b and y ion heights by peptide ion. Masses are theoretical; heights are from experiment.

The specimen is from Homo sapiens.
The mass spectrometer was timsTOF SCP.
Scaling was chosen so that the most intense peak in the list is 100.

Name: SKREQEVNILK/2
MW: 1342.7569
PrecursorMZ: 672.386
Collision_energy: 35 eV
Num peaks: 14
260.197 60 y2
372.235 92 b3
373.281 66 y3
487.324 43 y4
501.278 71 b4
586.392 33 y5
629.337 20 b5
758.379 36 b6
857.448 37 b7
971.490 32 b8
972.536 100 y8
1084.575 6 b9
1128.637 19 y9
1197.659 51 b10

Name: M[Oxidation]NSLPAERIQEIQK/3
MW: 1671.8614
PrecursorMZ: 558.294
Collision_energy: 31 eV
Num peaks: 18
262.086 26 b2
275.171 24 y2
349.118 22 b3
388.255 19 y3
457.775 23 y7²⁺
458.221 27 b8²⁺
517.298 11 y4
557.814 29 y9²⁺
559.254 28 b5
606.341 100 y10²⁺
630.292 13 b6
643.314 24 b11²⁺
645.357 25 y5
662.883 46 y11²⁺
699.856 34 b12²⁺
706.399 29 y12²⁺
763.420 19 y13²⁺
1211.674 10 y10

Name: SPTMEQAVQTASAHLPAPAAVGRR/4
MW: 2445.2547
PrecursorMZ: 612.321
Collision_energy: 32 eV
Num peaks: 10
558.347 7 y5
608.357 87 y12²⁺
674.281 50 b6
687.392 56 y14²⁺
737.916 87 y15²⁺
745.319 46 b7
801.945 100 y16²⁺
844.387 67 b8
851.479 20 y17²⁺
951.027 100 y19²⁺

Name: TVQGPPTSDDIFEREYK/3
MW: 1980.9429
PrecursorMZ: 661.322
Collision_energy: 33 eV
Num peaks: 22
298.164 10 y4²⁺
310.176 24 y2
329.182 25 b3
386.203 12 b4
436.219 14 y6²⁺
439.219 18 y3
492.761 18 y7²⁺
550.275 30 y8²⁺
595.320 16 y4
607.788 27 y9²⁺
651.304 29 y10²⁺
701.828 24 y11²⁺
724.362 20 y5
750.354 29 y12²⁺
798.881 100 y13²⁺
827.391 54 y14²⁺
871.431 41 y6
883.416 22 b9
891.421 37 y15²⁺
984.515 14 y7
1099.542 13 y8
1499.701 10 y12

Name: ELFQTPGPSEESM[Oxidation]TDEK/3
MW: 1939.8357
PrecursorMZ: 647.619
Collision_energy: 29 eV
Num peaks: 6
619.309 100 b5
661.774 76 y12²⁺
726.297 56 y6
773.383 37 b7
849.862 95 y15²⁺
1168.467 48 y10

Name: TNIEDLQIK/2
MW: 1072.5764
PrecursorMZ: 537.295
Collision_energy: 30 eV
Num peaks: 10
260.197 52 y2
329.182 26 b3
388.255 23 y3
501.340 43 y4
616.366 86 y5
686.336 17 b6
745.409 100 y6
858.493 88 y7
927.478 22 b8
972.536 31 y8

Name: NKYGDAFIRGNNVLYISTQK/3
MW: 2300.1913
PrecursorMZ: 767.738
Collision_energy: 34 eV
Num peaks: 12
243.145 48 b2
376.219 94 y3
406.208 35 b3
463.251 50 y4
576.335 25 y5
578.257 38 b5
618.810 24 b11²⁺
675.831 90 b12²⁺
739.398 52 y6
852.483 39 y7
862.478 64 y15²⁺
1030.034 100 y18²⁺

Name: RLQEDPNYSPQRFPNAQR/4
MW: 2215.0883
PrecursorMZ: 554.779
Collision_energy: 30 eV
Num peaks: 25
270.192 9 b2
303.178 22 y2
366.693 23 y6²⁺
370.190 34 b6²⁺
374.215 22 y3
398.251 20 b3
427.212 21 b7²⁺
444.744 35 y7²⁺
488.258 16 y4
508.743 27 b8²⁺
508.773 24 y8²⁺
527.294 35 b4
557.299 100 y9²⁺
585.310 41 y5
600.815 89 y10²⁺
642.321 69 b5
682.347 59 y11²⁺
732.379 19 y6
739.368 48 y12²⁺
739.373 19 b6
742.866 18 b12²⁺
787.895 28 y13²⁺
853.416 55 b7
1016.480 7 b8
1103.512 19 b9

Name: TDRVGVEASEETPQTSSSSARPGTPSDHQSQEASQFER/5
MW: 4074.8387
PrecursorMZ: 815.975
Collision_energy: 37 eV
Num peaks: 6
451.230 80 y3
587.273 100 b11²⁺
628.341 71 b6
757.384 61 b7
828.421 24 b8
1044.496 54 b10

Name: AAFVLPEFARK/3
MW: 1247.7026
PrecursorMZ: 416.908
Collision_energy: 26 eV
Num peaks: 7
290.150 56 b3
374.211 100 y6²⁺
430.753 63 y7²⁺
521.319 40 y4
650.362 29 y5
747.415 55 y6
860.499 32 y7

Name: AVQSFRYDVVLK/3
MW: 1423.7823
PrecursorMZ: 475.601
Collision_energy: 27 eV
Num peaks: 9
260.197 7 y2
299.171 69 b3
458.334 35 y4
563.816 60 y9²⁺
627.846 100 y10²⁺
677.380 41 y11²⁺
736.424 63 y6
967.463 54 b8
1066.532 17 b9

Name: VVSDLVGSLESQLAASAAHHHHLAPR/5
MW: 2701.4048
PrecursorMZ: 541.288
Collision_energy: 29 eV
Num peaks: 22
297.180 88 y5²⁺
365.709 63 y6²⁺
401.203 63 b4
434.238 44 y7²⁺
456.293 43 y4
514.287 82 b5
538.286 49 y9²⁺
573.805 65 y10²⁺
593.352 49 y5
613.356 49 b6
617.321 70 y11²⁺
652.840 64 y12²⁺
670.377 37 b7
688.358 46 y13²⁺
730.411 50 y6
744.900 68 y14²⁺
757.409 60 b8
808.929 45 y15²⁺
852.445 43 y16²⁺
867.470 33 y7
916.967 100 y17²⁺
1004.529 35 y8

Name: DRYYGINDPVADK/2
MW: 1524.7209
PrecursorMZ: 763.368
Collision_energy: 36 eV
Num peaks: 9
262.140 45 y2
333.177 100 y3
432.245 40 y4
529.298 62 y5
758.368 54 y7
768.367 9 b6
882.410 52 b7
928.473 40 y9
997.437 37 b8